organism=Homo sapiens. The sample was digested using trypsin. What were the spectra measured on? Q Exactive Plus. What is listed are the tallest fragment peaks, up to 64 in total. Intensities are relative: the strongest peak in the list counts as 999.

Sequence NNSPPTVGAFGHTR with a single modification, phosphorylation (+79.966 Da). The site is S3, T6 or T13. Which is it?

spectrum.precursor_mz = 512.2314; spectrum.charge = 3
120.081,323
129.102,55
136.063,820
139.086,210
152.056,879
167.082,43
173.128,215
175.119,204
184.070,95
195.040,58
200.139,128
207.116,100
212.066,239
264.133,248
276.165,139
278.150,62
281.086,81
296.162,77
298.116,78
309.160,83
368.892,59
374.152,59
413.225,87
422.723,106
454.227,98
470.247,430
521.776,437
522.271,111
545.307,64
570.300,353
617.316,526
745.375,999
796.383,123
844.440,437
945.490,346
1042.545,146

Site = S3; peptide = NNS[Phospho]PPTVGAFGHTR. What is seen for y10++ at 521.776, y11++ at 570.300 and y9 at 945.490 fits S3 and does not fit T6. The site that agrees with y10++ at 521.776, y5 at 617.316 and y7 at 745.375 is S3 and not T13.

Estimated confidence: near certain
Interpreted peaks:
y1	175.119
y2	276.165
y3	413.225
y3++	207.116
y4	470.247
y5	617.316
y5++	309.160
y7	745.375
y8	844.440
y8++	422.723
y9	945.490
y10	1042.545
y10++	521.776
y11++	570.300
b2-NH3	212.066
b3-H3PO4	298.116
internal-PPT-H2O	278.150
internal-PPT	296.162
imm(F)	120.081